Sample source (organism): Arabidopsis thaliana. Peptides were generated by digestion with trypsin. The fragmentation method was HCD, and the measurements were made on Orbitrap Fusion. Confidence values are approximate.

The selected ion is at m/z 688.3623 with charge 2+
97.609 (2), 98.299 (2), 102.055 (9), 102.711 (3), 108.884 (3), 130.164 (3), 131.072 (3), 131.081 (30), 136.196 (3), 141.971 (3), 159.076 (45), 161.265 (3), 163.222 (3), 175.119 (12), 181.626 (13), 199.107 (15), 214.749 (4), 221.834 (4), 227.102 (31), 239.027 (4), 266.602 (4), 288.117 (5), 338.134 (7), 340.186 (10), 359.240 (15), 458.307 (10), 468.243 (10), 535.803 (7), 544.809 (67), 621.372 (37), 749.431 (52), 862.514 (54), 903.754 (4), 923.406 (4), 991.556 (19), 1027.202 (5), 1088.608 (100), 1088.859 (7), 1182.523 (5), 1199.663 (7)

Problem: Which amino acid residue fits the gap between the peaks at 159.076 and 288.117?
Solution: The spacing comes out at 129.041. That corresponds to glutamate (E), residue mass 129.043.

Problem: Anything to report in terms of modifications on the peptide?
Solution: No modifications to list.

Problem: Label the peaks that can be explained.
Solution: 102.055 [imm(E)]; 131.081 [a2+]; 159.076 [b2+]; 175.119 [y1+]; 199.107 [int. EP-CO]; 227.102 [int. EP]; 288.117 [b3+]; 340.186 [int. PEI]; 359.240 [y3+]; 458.307 [y4+]; 468.243 [int. PEIQ]; 535.803 [y9-H2O++]; 544.809 [y9++]; 621.372 [y5+]; 749.431 [y6+]; 862.514 [y7+]; 991.556 [y8+]; 1088.608 [y9+]

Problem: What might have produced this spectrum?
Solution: SAEPEIQYVALR
P(correct): 99%
Also possible: -

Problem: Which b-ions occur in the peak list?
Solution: b2 and b3.